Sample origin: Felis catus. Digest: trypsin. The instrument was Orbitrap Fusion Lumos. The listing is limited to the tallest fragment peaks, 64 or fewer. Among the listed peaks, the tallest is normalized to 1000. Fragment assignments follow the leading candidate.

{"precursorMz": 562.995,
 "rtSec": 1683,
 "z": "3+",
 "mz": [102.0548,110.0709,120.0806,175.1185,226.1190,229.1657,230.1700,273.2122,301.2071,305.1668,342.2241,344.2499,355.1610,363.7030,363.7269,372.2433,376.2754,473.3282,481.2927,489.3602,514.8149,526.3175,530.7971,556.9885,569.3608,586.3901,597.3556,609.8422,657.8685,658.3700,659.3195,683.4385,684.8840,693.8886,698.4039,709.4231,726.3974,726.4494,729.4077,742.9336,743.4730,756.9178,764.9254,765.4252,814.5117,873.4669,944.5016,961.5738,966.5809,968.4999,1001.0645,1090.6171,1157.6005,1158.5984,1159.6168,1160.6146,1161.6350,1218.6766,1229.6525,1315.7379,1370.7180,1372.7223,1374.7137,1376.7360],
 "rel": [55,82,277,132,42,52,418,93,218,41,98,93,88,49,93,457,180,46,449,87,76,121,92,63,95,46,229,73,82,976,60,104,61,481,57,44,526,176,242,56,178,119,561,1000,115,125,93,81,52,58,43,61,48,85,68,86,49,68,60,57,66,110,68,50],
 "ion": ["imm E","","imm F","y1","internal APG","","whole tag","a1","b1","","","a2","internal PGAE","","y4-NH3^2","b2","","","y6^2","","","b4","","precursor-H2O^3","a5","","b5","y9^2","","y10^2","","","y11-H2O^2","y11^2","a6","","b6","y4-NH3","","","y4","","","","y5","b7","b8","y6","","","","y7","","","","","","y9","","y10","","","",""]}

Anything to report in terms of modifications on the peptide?
Modified: yes (a TMT 6/10/11-plex tag on the N-terminus and a TMT 6/10/11-plex tag on K11).

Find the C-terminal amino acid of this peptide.
The residue is arginine (R).

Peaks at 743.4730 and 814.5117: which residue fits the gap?
Subtraction gives 71.0387, which matches the residue mass of alanine (A) (71.0371).

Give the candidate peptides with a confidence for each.
[TMT6plex]-AAPGAEFAPNK[TMT6plex]R
Confidence: 0.99

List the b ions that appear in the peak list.
b1, b2, b4, b5, b6, b7 and b8.